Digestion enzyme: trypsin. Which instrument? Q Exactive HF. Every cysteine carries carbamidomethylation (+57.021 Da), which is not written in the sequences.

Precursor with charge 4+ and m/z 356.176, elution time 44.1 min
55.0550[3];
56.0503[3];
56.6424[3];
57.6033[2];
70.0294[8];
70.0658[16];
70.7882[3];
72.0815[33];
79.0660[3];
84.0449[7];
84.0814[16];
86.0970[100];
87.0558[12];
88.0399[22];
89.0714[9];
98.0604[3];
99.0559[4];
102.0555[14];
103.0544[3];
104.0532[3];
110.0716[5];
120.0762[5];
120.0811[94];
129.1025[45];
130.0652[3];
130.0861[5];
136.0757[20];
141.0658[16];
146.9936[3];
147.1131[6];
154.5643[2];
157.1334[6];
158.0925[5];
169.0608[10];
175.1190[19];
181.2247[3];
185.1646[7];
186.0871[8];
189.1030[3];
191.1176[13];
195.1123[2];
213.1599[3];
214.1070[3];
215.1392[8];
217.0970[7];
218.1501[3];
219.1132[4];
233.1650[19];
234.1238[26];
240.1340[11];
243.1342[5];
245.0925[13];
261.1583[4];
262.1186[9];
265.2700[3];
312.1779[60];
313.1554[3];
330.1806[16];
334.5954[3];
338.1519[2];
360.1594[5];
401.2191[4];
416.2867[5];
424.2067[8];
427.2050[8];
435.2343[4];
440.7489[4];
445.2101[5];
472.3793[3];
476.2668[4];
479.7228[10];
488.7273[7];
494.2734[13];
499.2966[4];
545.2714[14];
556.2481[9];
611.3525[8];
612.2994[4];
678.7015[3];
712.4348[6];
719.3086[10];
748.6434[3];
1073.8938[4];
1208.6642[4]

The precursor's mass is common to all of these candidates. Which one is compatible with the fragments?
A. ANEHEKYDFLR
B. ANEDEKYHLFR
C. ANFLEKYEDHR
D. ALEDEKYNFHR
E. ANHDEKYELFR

Choice C (ANFLEKYEDHR). Looking at matched b and y ions, we get 2 for A, 2 for B, 11 for C, 2 for D and 2 for E.

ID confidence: 0.99
Fragment assignments: 175.1190 [y1] | 312.1779 [y2] | 427.2050 [y3] | 214.1070 [y3^2] | 556.2481 [y4] | 719.3086 [y5] | 360.1594 [y5^2] | 424.2067 [y6^2] | 488.7273 [y7^2] | 545.2714 [y8^2] | 186.0871 [b2] | 479.7228 [y7-H2O^2] | 169.0608 [b2-NH3] | 158.0925 [a2] | 215.1392 [int LE-CO] | 233.1650 [int FL-CO] | 234.1238 [int NF-CO] | 243.1342 [int LE] | 261.1583 [int FL] | 262.1186 [int NF] | 84.0449 [imm E-H2O] | 84.0814 [imm K-NH3] | 86.0970 [imm L/I] | 87.0558 [imm N] | 88.0399 [imm D] | 102.0555 [imm E] | 110.0716 [imm H] | 120.0811 [imm F] | 136.0757 [imm Y]